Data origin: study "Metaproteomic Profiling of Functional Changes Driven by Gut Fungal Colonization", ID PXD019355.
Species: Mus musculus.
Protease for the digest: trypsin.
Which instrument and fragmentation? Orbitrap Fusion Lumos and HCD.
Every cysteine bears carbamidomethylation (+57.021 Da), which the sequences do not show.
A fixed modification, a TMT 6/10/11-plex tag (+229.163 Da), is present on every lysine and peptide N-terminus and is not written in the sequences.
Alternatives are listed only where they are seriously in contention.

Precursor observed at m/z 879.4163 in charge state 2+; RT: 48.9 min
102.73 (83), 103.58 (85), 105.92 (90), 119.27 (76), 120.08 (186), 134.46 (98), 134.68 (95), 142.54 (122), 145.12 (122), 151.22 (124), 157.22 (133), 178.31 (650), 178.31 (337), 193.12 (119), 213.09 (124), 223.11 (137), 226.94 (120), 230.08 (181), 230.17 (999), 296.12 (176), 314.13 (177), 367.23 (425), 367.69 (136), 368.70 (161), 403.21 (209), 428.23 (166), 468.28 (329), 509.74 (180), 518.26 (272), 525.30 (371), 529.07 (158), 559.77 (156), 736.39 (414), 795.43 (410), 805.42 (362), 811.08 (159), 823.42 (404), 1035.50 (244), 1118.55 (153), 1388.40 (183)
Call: HTGPNSPDTANDGFV
Estimated confidence: favoured
Explained peaks:
tag ion	230.17
b1	367.23
b5	736.39
a6	795.43
b6	823.42
b3	525.30
b6-H2O	805.42
b2	468.28
b8++	518.26
b8	1035.50
immonium F	120.08
b8-NH3++	509.74
internal PDT	314.13
internal PDT-H2O	296.12
b9-H2O++	559.77
b9-H2O	1118.55